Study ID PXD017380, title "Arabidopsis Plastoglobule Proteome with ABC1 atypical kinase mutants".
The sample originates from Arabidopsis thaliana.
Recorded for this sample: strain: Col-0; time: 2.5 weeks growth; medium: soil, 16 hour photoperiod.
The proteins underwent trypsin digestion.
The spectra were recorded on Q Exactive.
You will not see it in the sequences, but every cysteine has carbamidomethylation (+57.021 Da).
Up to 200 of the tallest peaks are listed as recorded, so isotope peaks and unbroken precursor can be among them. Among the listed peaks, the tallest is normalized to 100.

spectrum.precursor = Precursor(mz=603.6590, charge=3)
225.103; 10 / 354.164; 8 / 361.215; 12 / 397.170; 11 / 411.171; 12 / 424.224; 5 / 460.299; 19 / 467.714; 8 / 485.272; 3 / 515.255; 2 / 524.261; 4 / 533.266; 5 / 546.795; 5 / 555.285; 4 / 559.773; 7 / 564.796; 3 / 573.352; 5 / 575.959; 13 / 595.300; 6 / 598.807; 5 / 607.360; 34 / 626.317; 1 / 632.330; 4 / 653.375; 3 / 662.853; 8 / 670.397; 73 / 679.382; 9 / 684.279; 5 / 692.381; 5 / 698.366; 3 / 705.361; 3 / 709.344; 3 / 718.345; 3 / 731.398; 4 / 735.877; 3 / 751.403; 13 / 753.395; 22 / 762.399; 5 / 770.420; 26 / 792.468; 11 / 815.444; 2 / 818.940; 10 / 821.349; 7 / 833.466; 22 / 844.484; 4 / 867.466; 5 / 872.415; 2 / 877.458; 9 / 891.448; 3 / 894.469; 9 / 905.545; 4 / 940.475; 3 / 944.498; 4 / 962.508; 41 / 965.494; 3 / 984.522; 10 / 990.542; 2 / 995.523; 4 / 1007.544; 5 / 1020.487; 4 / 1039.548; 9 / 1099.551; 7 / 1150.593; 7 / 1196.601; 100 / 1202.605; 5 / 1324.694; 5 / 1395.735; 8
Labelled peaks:
- 361.215: y3 +VSR
- 607.360: y5 +FV
- 770.420: y6 +Y
- 984.522: y8 +S(+27.99)V
- 1099.551: y9 +D
- 1196.601: y10 +P
- 598.807: y10(2+)
- 1324.694: y11 +K
- 662.853: y11(2+)
- 1395.735: y12 +A
- 698.366: y12(2+)
- 762.399: y13(2+) +Q
- 818.940: y14(2+) +I
- 485.272: b5
- 940.475: b9
- 1039.548: b10 +V
- 1202.605: b11 +Y
- 753.395: y6-NH3
ID: TAIQAKPDS(+27.99)VYFVVSR, probability 90%
Chemical formula: C82H129N21O25 | Error: +4.6 ppm | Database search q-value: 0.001 | Order taken from the database: T1-A2, F12-V13, V14-R16